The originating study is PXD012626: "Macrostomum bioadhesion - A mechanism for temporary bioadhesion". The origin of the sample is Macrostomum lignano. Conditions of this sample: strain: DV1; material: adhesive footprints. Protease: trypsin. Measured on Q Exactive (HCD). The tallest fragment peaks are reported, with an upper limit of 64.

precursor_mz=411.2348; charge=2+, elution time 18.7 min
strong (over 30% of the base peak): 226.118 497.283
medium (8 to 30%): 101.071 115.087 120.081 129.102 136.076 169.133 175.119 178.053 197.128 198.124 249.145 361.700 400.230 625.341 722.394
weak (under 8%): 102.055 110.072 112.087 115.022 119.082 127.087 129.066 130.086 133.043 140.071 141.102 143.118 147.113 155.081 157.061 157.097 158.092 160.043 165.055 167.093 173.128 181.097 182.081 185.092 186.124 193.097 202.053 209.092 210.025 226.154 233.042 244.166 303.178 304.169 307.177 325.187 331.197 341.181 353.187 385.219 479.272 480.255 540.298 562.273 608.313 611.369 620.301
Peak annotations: 175.119 is y1, 303.178 is y2, 400.230 is y3, 497.283 is y4, 249.145 is y4²⁺, 625.341 is y5, 722.394 is y6, 361.700 is y6²⁺, 197.128 is b2, 325.187 is b3, 158.092 is y1-NH3, 479.272 is y4-H2O, 480.255 is y4-NH3, 608.313 is y5-NH3, 353.187 is y6-NH3²⁺, 307.177 is b3-H2O, 169.133 is a2, 198.124 is int. PQ-CO, 226.118 is int. PQ, 101.071 is Imm-Q, 112.087 is Imm-R-NH3
Rank 1: VPQPPQR
Posterior probability: 99%
Modifications: none | Formula: C36H60N12O10 | Precursor error: -0.6 ppm | Bond coverage: 6 of 6 | Observed mass: 820.455 Da